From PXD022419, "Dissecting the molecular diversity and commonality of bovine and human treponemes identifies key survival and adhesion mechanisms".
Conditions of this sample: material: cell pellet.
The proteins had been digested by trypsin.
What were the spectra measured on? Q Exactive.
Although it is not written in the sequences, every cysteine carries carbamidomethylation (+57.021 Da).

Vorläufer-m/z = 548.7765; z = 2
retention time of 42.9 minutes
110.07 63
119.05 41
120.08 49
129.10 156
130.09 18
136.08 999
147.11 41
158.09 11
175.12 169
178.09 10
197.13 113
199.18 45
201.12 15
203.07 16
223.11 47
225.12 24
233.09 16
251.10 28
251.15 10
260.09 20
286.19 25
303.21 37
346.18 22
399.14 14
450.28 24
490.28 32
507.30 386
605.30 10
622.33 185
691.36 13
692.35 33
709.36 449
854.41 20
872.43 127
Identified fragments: y1 at 175.12 | y2 at 303.21 | y3 at 450.28 | y4 at 507.30 | y5 at 622.33 | y6 at 709.36 | y7 at 872.43 | b2 at 225.12 | y1-NH3 at 158.09 | y2-NH3 at 286.19 | y4-NH3 at 490.28 | y5-NH3 at 605.30 | y6-H2O at 691.36 | y6-H2O(2+) at 346.18 | y7-H2O at 854.41 | a2 at 197.13 | internal SD at 203.07 | internal YS-CO at 223.11 | internal YS-H2O at 233.09 | internal YS at 251.10 | internal SDG at 260.09 | imm F at 120.08 | imm Y at 136.08
Call: [Gln->pyro-Glu]-QLYSDGFKR
Posterior probability: 99%
Modifications: cyclisation to pyroglutamate on the N-terminus
Formula: C50H73N13O15
Monoisotopic mass: 1095.5349 Da
Mass error: +3.2 ppm
Cleavages seen: 7 of 8
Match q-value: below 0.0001
Source protein: Aspartyl/glutamyl-tRNA(Asn/Gln) amidotransferase subunit B (gatB, A0A0B7GYJ2)
Precursor neutral mass: 1095.538 Da